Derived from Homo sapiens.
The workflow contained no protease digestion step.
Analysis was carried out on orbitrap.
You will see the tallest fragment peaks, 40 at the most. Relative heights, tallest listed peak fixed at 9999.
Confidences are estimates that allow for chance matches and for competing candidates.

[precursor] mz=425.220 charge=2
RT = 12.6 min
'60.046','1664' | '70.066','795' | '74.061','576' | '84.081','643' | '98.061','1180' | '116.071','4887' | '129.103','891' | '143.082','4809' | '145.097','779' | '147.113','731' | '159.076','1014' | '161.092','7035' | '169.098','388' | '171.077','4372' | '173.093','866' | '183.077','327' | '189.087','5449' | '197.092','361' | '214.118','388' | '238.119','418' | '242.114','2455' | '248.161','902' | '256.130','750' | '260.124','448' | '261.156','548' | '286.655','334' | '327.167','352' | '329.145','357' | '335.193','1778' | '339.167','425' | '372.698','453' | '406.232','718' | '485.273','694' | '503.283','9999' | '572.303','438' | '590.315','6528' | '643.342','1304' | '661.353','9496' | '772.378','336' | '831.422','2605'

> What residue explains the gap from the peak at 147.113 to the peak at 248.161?
Observed 101.048, residue mass 101.048, matched to threonine (T).

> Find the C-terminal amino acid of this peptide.
Lysine (K).

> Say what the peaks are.
147.113 → y1 +K
248.161 → y2 +T
335.193 → y3 +S
406.232 → y4 +A
503.283 → y5 +P
590.315 → y6 +S
661.353 → y7 +A
189.087 → b2 +ST
260.124 → b3 +A
129.103 → y1-H2O
485.273 → y5-H2O
572.303 → y6-H2O
286.655 → y6-H2O++
643.342 → y7-H2O
372.698 → y8-H2O++
171.077 → b2-H2O
242.114 → b3-H2O
329.145 → b4-H2O
60.046 → a1
161.092 → a2
145.097 → int(TA-CO)
159.076 → int(AS)
169.098 → int(PA)
173.093 → int(TA)
238.119 → int(ASP-H2O)
256.130 → int(ASP)
327.167 → int(ASPA)
70.066 → imm(P)
74.061 → imm(T)
84.081 → imm(K-NH3)

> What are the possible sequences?
- STASPASTK (confident, 99%)

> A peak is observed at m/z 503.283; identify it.
The peak at m/z 503.283 is y5: the last 5 residues (PASTK), charge 1+.

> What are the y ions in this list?
y1, y2, y3, y4, y5, y6 and y7.